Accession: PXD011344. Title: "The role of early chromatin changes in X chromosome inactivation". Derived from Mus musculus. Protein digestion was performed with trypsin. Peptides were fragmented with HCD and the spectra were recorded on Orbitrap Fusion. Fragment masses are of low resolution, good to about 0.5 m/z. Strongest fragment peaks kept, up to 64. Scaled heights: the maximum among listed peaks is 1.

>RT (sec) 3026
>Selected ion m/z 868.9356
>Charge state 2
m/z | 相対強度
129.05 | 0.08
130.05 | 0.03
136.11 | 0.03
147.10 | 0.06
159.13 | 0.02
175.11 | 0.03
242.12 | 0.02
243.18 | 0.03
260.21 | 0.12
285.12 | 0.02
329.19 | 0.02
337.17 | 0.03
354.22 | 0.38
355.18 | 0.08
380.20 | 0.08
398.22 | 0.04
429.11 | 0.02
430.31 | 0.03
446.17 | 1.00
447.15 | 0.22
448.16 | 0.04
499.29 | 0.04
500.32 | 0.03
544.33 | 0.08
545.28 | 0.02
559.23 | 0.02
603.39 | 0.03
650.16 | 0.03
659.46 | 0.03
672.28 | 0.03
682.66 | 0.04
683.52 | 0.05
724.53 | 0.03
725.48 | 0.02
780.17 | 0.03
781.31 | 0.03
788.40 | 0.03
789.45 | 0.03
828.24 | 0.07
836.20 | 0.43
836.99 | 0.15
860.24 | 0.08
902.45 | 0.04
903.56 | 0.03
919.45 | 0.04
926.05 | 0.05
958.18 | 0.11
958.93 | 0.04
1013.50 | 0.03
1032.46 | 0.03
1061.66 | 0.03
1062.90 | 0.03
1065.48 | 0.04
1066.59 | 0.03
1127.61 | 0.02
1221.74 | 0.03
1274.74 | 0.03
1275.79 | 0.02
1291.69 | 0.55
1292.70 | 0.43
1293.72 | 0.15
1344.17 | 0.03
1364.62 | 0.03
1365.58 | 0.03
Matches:
1. RGPC[+31.9898]IIYNEDNGIIK: 85%
Molecular formula: C74H121N21O25S | Monoisotopic mass: 1735.8563 Da | Precursor error: +0.2 ppm | Intensity explained: 55% | Bonds covered: 11 of 14 | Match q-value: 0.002 | Species: Mus musculus | Observed mass: 1735.857 Da
Peak assignments: 446.17 is b4; 1291.69 is y11; 1292.70 is y11 isotope; 447.15 is b4 isotope; 260.21 is y2; 860.24 is prec-H2O^2+; 544.33 is y5; 147.10 is y1; 902.45 is y8; 1065.48 is y9; 1274.74 is y11-NH3; 430.31 is y4; 659.46 is y6; 1364.62 is b12; 788.40 is y7; 672.28 is b6; 1365.58 is b12 isotope; 1066.59 is y9 isotope; 243.18 is y2-NH3; 136.11 is imm. Y; 429.11 is b4-NH3; 545.28 is y5 isotope; 242.12 is y2-H2O; 1275.79 is y11-NH3 isotope; 559.23 is b5